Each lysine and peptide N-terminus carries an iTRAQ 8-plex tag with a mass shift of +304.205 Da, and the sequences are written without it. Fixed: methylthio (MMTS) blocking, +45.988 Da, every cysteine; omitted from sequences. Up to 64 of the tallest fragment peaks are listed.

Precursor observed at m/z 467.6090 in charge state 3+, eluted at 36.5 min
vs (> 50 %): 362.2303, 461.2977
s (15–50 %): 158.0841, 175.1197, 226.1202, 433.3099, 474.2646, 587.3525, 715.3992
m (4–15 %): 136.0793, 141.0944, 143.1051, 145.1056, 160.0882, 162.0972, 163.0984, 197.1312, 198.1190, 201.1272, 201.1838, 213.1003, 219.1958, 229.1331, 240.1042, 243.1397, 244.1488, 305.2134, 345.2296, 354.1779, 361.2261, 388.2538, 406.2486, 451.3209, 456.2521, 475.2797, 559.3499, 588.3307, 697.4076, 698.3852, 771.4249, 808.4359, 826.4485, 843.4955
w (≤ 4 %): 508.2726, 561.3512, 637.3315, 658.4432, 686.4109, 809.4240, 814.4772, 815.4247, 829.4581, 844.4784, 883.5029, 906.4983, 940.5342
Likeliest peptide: GVPQQIEVAR (confidence 0.99)
Modified residues: only the fixed ones; Chemical formula: C54[13C]7H105N18[15N]O18; Intensity explained: 61%; Bond coverage: 7 of 9; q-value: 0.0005; Protein: Far upstream element-binding protein 3 (FUBP3, Q96I24); Residues: 409-418
Fragment matches:
| m/z | ion |
|---|---|
| 175.1197 | y1 |
| 226.1202 | int(PQ) |
| 229.1331 | y2-NH3 |
| 305.2134 | whole tag |
| 345.2296 | y3 |
| 354.1779 | int(PQQ) |
| 362.2303 | b1 |
| 433.3099 | a2 |
| 456.2521 | y4-H2O |
| 461.2977 | b2 |
| 474.2646 | y4 |
| 587.3525 | y5 |
| 686.4109 | b4 |
| 697.4076 | y6-H2O |
| 698.3852 | y6-NH3 |
| 715.3992 | y6 |
| 814.4772 | b5 |
| 826.4485 | y7-NH3 |
| 940.5342 | y8 |

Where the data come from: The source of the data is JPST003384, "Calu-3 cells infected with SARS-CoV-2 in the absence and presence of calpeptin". The sample analysed here came from Homo sapiens. Recorded for this sample: strain: Calu-3; material: cells. Peptides were generated by digestion with trypsin. Spectrometer: TripleTOF 5600.